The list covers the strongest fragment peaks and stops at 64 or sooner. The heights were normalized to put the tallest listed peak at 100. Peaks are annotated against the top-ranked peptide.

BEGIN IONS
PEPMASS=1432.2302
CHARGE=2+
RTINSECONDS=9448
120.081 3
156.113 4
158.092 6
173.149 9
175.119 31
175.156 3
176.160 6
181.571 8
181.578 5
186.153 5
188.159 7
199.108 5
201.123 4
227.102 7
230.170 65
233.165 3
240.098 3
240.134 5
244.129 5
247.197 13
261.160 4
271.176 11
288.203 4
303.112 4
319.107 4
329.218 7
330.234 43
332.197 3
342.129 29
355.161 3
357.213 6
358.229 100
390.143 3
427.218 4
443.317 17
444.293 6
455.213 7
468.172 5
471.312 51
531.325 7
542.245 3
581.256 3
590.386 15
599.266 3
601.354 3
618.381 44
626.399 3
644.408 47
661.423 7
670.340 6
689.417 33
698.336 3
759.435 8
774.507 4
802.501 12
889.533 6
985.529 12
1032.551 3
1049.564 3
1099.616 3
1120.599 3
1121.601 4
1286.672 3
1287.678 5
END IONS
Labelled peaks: b1 at 358.229, tag ion at 230.170, b2 at 471.312, y6 at 644.408, b3 at 618.381, a1 at 330.234, b4 at 689.417, y1 at 175.119, int PED at 342.129, a2 at 443.317, a3 at 590.386, b5 at 802.501, y9 at 985.529, y2-NH3 at 271.176, y7 at 759.435, a4 at 661.423, int PE at 227.102, int LPED at 455.213, y5 at 531.325, b6 at 889.533, int LSGV at 357.213, y4 at 444.293, y1-NH3 at 158.092, int SGV at 244.129, int PE-CO at 199.108, int C[Carbamidomethyl]AA at 303.112, a5 at 774.507, int LF at 261.160, int SC[Carbamidomethyl]A at 319.107, int LS at 201.123, y2 at 288.203, b8 isotope at 1121.601, b8 at 1120.599, int PEDLSG at 599.266, int SC[Carbamidomethyl]AA at 390.143, int LFA at 332.197, imm F at 120.081, b7 at 1049.564, y6-H2O at 626.399, b3-NH3 at 601.354, int PEDLS at 542.245, y12 at 1286.672, int LF-CO at 233.165
Possible peptides:
1) [TMT6plex]-QLFALSC[Carbamidomethyl]AAEEQGMLPEDLSGVIR | high, 99%
Formula: C121[13C]4H204N31[15N]O40S2 | Theoretical neutral mass: 2862.4459 Da | Mass error: -0.0 ppm | Explained intensity: 85% | Bonds covered: 16 of 23 | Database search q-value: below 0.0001 | Protein match: Guanine nucleotide-binding protein G(i) subunit alpha-2 (Gnai2, P08752) | Position in protein: 106-129 | Organism: Mus musculus | Measured neutral mass: 2862.446 Da | Residues the ladder does not order: A9-Q12, G13-L15, P16-E17, G21-V22

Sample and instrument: The sample was prepared from Mus musculus. Sample conditions: strain: C57BL/6J background; material: hippocampus; time: postnatal day 20; extract: total proteome (phospho-enrichment flow-through), high-pH reversed-phase fraction; tmt mix: 5 control and 5 Ndr1/2 double knockout hippocampi; fraction: high-pH fraction 4. Proteolysis: trypsin. For these measurements the instrument was Orbitrap Eclipse and fragmentation was done by HCD.